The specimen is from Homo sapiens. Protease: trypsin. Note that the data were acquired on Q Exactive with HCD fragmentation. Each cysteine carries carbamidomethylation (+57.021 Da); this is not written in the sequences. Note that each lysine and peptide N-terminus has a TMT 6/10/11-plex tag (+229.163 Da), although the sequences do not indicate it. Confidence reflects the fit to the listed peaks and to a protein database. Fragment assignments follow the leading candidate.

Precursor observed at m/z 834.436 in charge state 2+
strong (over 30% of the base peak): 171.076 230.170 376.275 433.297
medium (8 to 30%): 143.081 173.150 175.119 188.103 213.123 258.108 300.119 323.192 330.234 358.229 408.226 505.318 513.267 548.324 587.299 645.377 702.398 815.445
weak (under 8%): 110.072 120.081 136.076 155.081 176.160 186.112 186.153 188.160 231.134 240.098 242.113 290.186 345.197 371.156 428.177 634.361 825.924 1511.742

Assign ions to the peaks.
376.275 -> y1, 505.318 -> y2, 634.361 -> y3, 358.229 -> b1, 587.299 -> b3, 330.234 -> a1, 825.924 -> prec-NH3++, 120.081 -> immonium F, 230.170 -> whole tag

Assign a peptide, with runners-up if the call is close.
QNDFNSVEEK
Match probability: 99%